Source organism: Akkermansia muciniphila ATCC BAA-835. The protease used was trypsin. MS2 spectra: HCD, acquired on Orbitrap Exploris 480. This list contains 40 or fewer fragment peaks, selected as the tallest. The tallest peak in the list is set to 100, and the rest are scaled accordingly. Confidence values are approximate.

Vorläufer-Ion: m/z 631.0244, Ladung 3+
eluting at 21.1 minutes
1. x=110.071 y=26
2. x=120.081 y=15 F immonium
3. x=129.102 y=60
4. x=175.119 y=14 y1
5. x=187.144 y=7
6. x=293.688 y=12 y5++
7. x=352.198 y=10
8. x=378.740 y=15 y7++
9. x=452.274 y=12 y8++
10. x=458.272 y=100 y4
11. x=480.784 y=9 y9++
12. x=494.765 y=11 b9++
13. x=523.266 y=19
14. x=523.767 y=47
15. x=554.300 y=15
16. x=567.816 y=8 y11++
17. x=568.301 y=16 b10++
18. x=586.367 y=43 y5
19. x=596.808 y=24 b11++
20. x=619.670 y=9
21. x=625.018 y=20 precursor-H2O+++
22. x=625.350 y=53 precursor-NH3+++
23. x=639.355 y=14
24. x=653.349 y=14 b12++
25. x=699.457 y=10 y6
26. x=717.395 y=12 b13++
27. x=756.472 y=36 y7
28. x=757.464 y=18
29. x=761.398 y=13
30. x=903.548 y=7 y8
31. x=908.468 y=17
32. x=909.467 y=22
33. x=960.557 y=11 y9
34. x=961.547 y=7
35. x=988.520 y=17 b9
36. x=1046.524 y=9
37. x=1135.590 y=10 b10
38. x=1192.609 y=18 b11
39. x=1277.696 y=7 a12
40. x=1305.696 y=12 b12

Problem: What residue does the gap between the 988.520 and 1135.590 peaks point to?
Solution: Spacing 147.070 -> phenylalanine (F), residue mass 147.068.

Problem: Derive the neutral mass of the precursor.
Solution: 1890.051 Da, obtained as 3 × (m/z − 1.00728).

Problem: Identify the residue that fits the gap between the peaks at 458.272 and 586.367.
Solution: A difference of 128.095 is observed; it matches lysine (K), residue mass 128.095.

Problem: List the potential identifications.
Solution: KVRFPESSGFGIKPVSR
Estimated confidence: secure, 99%

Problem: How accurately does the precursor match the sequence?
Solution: Since the calculated m/z is 631.0231, the error works out to +2.0 ppm.

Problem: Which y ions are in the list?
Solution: y1, y4, y5, y6, y7, y8, y9 and y11.